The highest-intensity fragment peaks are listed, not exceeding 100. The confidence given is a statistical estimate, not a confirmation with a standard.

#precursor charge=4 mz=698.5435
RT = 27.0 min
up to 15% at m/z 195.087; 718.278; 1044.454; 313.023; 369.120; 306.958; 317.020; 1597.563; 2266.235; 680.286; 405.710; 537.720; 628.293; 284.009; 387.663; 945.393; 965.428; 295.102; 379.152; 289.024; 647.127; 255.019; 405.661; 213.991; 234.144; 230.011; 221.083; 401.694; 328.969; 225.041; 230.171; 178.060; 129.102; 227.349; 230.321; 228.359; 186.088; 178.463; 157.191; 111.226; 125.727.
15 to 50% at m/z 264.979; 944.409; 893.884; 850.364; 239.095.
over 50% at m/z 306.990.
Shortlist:
1. GHYESGSGQTSGFGQHESGSGQSSGYSK selected as M+1	good
Chemical formula: C114H164N36O47; Share of listed intensity explained: 26%; Bonds covered: 8 of 27; From protein: Hornerin (HRNR, Q86YZ3); Residues: 336-363; Taxon: Homo sapiens; Measured neutral mass: 2790.145 Da (M+1 peak)
Marked peaks:
y(1)-H2O+	129.10
b(2)+	195.09
y(2)+	234.14
y(6)+	628.29
b(7)+	718.28
y(17)++	850.36
y(18)++	893.88
y(19)++	944.41
y(11)+	1044.45

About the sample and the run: The sample analysed here came from Homo sapiens. Peptides were produced with trypsin as the protease. Fragmentation: HCD.